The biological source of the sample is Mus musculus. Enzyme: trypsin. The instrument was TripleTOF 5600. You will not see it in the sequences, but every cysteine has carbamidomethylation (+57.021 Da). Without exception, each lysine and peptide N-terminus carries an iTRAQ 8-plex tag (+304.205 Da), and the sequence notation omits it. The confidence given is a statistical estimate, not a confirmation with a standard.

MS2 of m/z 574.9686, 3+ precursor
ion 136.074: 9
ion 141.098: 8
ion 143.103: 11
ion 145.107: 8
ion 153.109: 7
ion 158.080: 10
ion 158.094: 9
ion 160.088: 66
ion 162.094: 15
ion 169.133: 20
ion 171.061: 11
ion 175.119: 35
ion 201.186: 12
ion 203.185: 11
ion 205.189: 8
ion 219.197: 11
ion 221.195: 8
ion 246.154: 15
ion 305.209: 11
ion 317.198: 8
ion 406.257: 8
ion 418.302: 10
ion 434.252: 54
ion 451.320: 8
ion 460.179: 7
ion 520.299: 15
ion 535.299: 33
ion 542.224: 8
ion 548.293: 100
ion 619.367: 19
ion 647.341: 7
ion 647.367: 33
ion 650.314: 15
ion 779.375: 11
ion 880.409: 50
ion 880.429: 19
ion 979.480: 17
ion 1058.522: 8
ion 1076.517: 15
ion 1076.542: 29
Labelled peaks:
* 175.119 = y1 +R
* 535.299 = y4 +NFV
* 650.314 = y5 +D
* 779.375 = y6 +E
* 880.409 = y7 +T
* 979.480 = y8 +V
* 1076.542 = y9 +P
* 434.252 = b1 +E
* 548.293 = b2 +N
* 647.367 = b3 +V
* 158.094 = y1-NH3
* 1058.522 = y9-H2O
* 406.257 = a1
* 520.299 = a2
* 619.367 = a3
First choice: ENVPVTEDNFVR
Confidence: 0.99
Modified residues: only the fixed ones; Error: -3.0 ppm; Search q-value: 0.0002; Protein: Quinone oxidoreductase-like protein 1 (Cryzl1, Q921W4); Protein positions: 23-34; Taxon: Mus musculus; Precursor neutral mass: 1721.884 Da; Residues whose order the peaks leave open: N9-V11